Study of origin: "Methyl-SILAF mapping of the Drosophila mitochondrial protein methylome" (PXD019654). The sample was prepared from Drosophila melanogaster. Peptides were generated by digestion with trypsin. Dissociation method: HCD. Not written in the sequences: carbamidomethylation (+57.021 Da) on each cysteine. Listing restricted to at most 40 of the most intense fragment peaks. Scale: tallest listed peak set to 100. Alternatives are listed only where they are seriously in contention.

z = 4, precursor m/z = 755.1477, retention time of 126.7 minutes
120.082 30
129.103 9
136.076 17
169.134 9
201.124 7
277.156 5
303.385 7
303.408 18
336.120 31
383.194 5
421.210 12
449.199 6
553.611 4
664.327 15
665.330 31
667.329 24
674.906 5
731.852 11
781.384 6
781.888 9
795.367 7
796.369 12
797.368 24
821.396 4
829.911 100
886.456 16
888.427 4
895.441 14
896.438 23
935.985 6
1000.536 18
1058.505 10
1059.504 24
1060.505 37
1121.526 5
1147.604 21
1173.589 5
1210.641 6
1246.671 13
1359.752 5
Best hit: TKIEGETLAGFVLPVEGRPQEFAVGCGR
How sure: 90%
Modifications: only the fixed ones | Molecular formula: C133H213N37O41S | Error: +5.8 ppm | Matched intensity: 45% | Bonds covered: 8 of 27 | Residues the ladder does not order: T1-G10, G17-V24, G25-R28
What each peak is:
| m/z | ion |
|---|---|
| 449.20 | y4 |
| 667.33 | y12++ |
| 731.85 | y13++ |
| 781.38 | y14++ |
| 829.91 | y15++ |
| 553.61 | y15+++ |
| 886.46 | y16++ |
| 935.99 | y17++ |
| 1000.54 | b10 |
| 1147.60 | b11 |
| 1246.67 | b12 |
| 1359.75 | b13 |
| 821.40 | y15-NH3++ |
| 383.19 | int(PVEG) |
| 120.08 | F immonium |
| 781.89 | y14++ isotope |